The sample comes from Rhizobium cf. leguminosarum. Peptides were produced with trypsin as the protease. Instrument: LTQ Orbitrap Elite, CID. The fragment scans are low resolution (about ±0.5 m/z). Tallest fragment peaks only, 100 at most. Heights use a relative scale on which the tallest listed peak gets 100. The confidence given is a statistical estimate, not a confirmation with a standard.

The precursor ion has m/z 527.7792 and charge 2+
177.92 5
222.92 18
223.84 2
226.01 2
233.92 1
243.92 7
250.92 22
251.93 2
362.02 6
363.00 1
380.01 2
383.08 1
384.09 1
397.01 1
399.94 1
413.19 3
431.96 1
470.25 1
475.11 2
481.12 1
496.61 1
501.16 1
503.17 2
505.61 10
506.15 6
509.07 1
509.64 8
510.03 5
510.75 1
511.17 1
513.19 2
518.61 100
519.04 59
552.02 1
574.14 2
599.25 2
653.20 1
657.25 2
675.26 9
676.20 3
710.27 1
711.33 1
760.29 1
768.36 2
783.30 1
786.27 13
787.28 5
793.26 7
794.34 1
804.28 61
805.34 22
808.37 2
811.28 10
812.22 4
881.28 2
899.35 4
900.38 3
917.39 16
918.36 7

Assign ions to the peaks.
243.92 y2 +PK; 503.17 y5 +TGT; 574.14 y6 +A; 675.26 y7 +T; 804.28 y8 +E; 917.39 y9 +I; 250.92 b2 +HI; 380.01 b3 +E; 811.28 b8; 786.27 y8-H2O; 899.35 y9-H2O; 362.02 b3-H2O; 793.26 b8-H2O; 222.92 a2; 518.61 precursor-H2O 2+; 363.00 b3-H2O isotope; 676.20 y7 isotope; 794.34 b8-H2O isotope; 805.34 y8 isotope; 812.22 b8 isotope; 918.36 y9 isotope

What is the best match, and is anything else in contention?
HIETATGTPK (0.99)

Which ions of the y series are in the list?
y2, y5, y6, y7, y8 and y9.